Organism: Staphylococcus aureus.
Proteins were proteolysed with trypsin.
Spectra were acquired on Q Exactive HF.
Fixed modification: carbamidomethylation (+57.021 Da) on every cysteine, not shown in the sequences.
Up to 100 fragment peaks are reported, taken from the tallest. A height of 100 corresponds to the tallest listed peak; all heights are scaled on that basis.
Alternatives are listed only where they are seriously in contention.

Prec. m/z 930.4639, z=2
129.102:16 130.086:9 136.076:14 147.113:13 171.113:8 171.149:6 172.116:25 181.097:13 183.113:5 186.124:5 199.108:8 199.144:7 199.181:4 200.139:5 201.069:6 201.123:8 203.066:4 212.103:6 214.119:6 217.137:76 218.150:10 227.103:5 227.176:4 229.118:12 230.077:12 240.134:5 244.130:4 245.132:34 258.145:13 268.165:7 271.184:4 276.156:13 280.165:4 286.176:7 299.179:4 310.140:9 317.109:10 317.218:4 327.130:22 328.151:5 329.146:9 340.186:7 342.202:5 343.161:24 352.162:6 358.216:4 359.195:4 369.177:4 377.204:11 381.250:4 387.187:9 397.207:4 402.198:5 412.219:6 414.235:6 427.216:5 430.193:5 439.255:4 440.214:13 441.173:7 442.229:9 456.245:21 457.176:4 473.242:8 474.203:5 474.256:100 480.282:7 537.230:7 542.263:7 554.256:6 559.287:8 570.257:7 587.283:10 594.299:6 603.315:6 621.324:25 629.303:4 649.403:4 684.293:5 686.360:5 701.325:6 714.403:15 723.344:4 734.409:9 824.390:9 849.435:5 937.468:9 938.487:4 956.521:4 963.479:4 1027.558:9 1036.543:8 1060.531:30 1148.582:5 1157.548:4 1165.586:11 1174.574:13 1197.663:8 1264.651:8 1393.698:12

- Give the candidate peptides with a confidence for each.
  MILDNVNPNDLFPTEK
Estimated probability: 0.99

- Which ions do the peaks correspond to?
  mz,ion
129.102,y1-H2O
130.086,y1-NH3
147.113,y1
171.113,internal PT-CO
181.097,internal PT-H2O
186.124,internal NV-CO
199.108,internal PT
199.181,internal IL-CO
201.123,internal LD-CO
212.103,internal NP
214.119,internal NV
217.137,a2
227.176,internal IL
229.118,internal LD
230.077,internal DN
245.132,b2
258.145,y2-H2O
276.156,y2
310.140,internal PTE-H2O
327.130,internal PND
328.151,internal PTE
329.146,internal DNV
342.202,internal ILD
343.161,internal LDN
358.216,b3
359.195,y3-H2O
377.204,y3
440.214,internal PNDL
441.173,internal NPND
442.229,internal LDNV
456.245,y4-H2O
473.242,b4
474.256,y4
559.287,a5
570.257,b5-NH3
587.283,b5
603.315,y5-H2O
621.324,y5
686.360,b6
734.409,y6
849.435,y7
963.479,y8
1060.531,y9
1157.548,y10-NH3
1174.574,y10
Probable second peptide in the scan: VVSLLHGSYALGLLDAEDKDTIYVAK (3+), giving b2 199.144, y2 218.150, b3 286.176, y3 317.218, y4 480.282, b6 649.403, b9 956.521, b10 1027.558, b12 1197.663